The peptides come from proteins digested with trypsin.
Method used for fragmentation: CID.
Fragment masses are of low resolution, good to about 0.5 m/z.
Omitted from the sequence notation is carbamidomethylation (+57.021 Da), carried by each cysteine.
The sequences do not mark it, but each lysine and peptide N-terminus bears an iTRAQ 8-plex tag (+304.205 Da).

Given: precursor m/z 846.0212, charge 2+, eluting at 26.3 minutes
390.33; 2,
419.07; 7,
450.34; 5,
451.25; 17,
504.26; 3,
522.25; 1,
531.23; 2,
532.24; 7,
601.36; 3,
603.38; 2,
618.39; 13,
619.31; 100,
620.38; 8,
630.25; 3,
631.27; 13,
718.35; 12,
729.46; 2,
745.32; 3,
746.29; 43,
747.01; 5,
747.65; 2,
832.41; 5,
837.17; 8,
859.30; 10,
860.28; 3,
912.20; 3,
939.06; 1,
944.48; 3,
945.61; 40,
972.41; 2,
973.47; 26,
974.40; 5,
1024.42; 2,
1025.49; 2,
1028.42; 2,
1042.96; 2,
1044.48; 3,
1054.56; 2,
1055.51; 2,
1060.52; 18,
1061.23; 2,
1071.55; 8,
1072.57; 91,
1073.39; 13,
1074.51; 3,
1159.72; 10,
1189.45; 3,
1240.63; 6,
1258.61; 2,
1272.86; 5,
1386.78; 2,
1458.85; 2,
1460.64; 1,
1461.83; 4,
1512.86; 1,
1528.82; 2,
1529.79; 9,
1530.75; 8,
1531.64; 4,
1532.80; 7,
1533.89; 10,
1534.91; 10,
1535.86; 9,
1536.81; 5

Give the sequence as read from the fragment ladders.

The 2+ precursor ion, m/z 846.0212, has neutral mass 1690.028 Da.

Starting from water plus a proton (19.018), the y series reads from the C-terminus:
y1 451.25: +432.23 = K(+304.21)
y2 522.25: +71.00 = A
y3 619.31: +97.06 = P
y4 718.35: +99.04 = V
y5 832.41: +114.06 = N
y6 945.61: +113.20 = L/I
y7 1060.52: +114.91 = D
y8 1159.72: +99.20 = V
Last y ion to MH+: 531.32 = a gap that fits A + R, or L/I + N, or Q + V, after taking off the terminal +304.21 (order open)

Stepping through the b ions from the N-terminus, beginning from a proton (1.007):
b1 419.07: +418.06 = N with the terminal +304.21
b2 532.24: +113.17 = L/I
b3 631.27: +99.03 = V
b4 746.29: +115.02 = D
b5 859.30: +113.01 = L/I
b6 973.47: +114.17 = N
b7 1072.57: +99.10 = V
b9 1240.63: +168.06 = a gap that fits A + P (order open)
The last b ion falls 432.39 short of MH+ minus water, which corresponds to K(+304.21)

The assignment is NLVDLNVPAK, and calculation gives its mass as 1690.024 Da. The mass differences alone cannot distinguish L from I.

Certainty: firm
Annotated peaks: 619.31: y3+, 1072.57: b7+, 746.29: b4+, 945.61: y6+, 973.47: b6+, 1060.52: y7+, 451.25: y1+, 631.27: b3+, 1073.39: b7+ 13C, 718.35: y4+, 859.30: b5+, 1159.72: y8+, 837.17: prec-H2O++, 620.38: y3+ 13C, 532.24: b2+, 419.07: b1+, 1240.63: b9+, 832.41: y5+, 974.40: b6+ 13C, 601.36: y3-H2O+, 1044.48: a7+, 860.28: b5+ 13C, 603.38: a3+, 1054.56: b7-H2O+, 522.25: y2+